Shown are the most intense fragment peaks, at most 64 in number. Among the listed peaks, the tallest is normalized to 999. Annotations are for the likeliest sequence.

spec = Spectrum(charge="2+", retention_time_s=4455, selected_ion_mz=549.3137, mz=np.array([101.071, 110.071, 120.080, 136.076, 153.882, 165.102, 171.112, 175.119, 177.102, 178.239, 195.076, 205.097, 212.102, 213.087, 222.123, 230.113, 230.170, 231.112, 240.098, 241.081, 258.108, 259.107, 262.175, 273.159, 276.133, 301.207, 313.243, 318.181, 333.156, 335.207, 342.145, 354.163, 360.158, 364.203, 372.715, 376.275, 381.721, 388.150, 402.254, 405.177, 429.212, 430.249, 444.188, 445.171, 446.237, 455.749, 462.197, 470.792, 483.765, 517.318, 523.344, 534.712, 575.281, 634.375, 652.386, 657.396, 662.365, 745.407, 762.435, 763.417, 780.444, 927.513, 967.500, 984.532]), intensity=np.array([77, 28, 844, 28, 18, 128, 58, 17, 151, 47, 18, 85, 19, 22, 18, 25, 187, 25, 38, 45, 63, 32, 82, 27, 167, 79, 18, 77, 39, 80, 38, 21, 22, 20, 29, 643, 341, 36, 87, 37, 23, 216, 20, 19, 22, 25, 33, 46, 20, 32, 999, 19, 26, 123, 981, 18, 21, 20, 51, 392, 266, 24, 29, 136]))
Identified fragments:
101.07: immonium Q
120.08: immonium F
171.11: b2
177.10: int. GF-CO
205.10: int. GF
230.11: int. QE-CO
230.17: intact tag
240.10: int. QE-H2O
258.11: int. QE
276.13: int. FQ
318.18: b3
333.16: int. GFQ
376.28: y1
381.72: y4-H2O^2+
405.18: int. FQE
429.21: b4-NH3
446.24: b4
455.75: y5-NH3^2+
462.20: int. GFQE
483.77: y6-H2O^2+
523.34: y2
575.28: b5
634.38: y3-H2O
652.39: y3
762.44: y4-H2O
763.42: y4-NH3
780.44: y4
927.51: y5
967.50: y6-NH3
984.53: y6
First choice: LGFQEFK(tmt) - 0.99
Modifications: a TMT 6/10/11-plex tag on K7 | Monoisotopic mass: 1096.6120 Da | Mass error: +0.8 ppm | Intensity explained: 81% | Bond coverage: 6 of 6 | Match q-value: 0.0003 | Taxon: Felis catus | Observed mass: 1096.613 Da | Stretches of unproven order: none

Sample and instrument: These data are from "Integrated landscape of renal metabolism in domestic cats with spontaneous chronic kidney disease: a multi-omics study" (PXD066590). The sample was taken from Felis catus. Sample details: material: kidney medulla. The protease here was trypsin. Mass spectrometer: Orbitrap Fusion Lumos.